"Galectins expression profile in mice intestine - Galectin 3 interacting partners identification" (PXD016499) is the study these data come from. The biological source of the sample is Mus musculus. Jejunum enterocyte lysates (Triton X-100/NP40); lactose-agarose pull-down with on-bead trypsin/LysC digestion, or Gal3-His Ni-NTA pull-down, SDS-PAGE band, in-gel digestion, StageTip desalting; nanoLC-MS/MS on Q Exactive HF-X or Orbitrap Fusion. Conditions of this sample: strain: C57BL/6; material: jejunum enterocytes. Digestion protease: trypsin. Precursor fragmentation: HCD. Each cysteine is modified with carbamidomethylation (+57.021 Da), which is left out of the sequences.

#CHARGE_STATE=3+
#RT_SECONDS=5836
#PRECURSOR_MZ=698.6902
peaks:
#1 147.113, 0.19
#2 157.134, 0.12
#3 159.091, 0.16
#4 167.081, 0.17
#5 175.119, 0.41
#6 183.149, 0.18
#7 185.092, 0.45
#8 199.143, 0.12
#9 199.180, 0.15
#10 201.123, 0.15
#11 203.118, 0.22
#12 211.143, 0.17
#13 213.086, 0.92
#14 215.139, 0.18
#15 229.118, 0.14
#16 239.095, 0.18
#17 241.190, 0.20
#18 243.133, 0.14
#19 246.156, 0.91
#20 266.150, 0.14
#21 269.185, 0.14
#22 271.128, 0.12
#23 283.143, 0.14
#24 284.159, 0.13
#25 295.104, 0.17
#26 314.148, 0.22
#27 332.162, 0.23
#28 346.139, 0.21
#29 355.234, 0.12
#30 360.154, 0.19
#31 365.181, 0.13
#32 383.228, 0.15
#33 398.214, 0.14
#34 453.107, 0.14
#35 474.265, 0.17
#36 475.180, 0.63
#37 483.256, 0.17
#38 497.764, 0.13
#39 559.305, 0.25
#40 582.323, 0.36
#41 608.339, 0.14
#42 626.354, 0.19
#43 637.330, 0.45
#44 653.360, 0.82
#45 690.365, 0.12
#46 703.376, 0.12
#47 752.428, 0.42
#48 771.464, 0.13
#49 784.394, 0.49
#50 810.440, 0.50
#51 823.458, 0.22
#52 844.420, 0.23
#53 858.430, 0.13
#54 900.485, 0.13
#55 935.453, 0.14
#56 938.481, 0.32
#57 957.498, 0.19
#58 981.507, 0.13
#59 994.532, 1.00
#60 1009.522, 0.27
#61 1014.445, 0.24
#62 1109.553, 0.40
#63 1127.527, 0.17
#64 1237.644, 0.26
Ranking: {"(+26.02)-EGFDPSVVKDPLFYLDAR": "probable"}
Mods: an acetaldehyde adduct on the N-terminus
Calculated monoisotopic mass: 2093.0470 Da
Share of listed intensity explained: 51%
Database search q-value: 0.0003
Source protein: Long-chain fatty acid transport protein 4 (Slc27a4, Q91VE0)
Position in protein: 604-621
Taxon: Mus musculus
Observed mass: 2093.049 Da
Order taken from the database: E1-G2, P5-V8, P11-L12, L15-D16
Ions assigned: y1 175.119, y2 246.156, y4 474.265, y5 637.330, y6 784.394, y8 994.532, y8++ 497.764, y9 1109.553, y10 1237.644, y14++ 810.440, b2 213.086, b3 360.154, b4 475.180, b15-H2O++ 858.430, a2 185.092, a3 332.162, int. PL-CO 183.149, int. VV 199.143, int. LD-CO 201.123, int. PL 211.143, int. LD 229.118, int. PSV-H2O 266.150, int. PSV 284.159, int. PSVV 383.228